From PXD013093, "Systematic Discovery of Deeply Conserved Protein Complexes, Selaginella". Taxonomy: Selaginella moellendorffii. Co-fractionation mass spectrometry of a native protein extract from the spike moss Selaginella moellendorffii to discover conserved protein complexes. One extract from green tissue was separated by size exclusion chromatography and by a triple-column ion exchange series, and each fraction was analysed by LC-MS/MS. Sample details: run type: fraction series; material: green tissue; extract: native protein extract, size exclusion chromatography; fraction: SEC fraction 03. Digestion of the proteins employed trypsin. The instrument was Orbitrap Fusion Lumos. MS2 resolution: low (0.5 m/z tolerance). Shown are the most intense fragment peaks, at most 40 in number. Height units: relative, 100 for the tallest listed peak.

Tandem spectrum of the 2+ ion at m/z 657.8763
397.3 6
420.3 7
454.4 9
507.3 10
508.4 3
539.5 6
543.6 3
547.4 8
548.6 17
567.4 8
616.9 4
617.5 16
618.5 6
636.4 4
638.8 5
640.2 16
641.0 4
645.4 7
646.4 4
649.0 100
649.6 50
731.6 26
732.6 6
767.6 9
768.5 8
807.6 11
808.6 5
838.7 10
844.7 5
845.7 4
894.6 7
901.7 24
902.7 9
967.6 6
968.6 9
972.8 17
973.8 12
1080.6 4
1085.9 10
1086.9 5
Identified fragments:
617.5 y(5)
731.6 y(6) +N
844.7 y(7) +L
901.7 y(8) +G
972.8 y(9) +A
1085.9 y(10) +I
543.6 y(10)++
397.3 b(4)-NH3
454.4 b(5)-NH3
767.6 a(8)
649.0 precursor-H2O++
618.5 y(5) isotope
732.6 y(6) isotope
845.7 y(7) isotope
902.7 y(8) isotope
973.8 y(9) isotope
1086.9 y(10) isotope
What it could be:
- QTIAGLNPM(ox)IIK, high
Modified residues: oxidation on M9 | Theoretical neutral mass: 1313.7377 Da | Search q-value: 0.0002 | Neutral mass: 1313.738 Da | Order not fixed by the main ion series: Q1-T2, P8-K12